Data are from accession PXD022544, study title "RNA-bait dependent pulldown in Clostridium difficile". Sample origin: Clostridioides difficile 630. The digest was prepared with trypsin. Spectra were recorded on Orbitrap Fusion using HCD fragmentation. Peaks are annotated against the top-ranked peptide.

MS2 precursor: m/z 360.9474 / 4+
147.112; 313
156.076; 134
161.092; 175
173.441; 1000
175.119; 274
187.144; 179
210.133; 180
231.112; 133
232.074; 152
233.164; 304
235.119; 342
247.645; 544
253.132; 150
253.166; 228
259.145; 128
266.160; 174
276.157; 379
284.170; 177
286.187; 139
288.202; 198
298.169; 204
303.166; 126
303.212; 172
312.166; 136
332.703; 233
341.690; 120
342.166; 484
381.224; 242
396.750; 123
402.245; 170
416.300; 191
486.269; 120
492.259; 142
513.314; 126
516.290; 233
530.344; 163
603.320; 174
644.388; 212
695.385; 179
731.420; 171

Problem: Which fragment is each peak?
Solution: 147.112 [y1 +K] | 303.212 [y2 +R] | 416.300 [y3 +I] | 530.344 [y4 +N] | 644.388 [y5 +N] | 731.420 [y6 +S] | 492.259 [y8^2 +DH] | 286.187 [y2-17] | 513.314 [y4-17] | 161.092 [a2] | 486.269 [internal TLRD]

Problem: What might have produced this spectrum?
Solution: STLRDHSNNIRK (99%)

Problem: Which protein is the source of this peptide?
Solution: Transketolase, N-terminal (Sedoheptulose-7-phosphate:D-glyceraldehyde-3-phosphate glycolaldehydetransferase) (tkt1, Q185J6), residues 2 to 13.

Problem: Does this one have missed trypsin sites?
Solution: 2: after R4 and R11.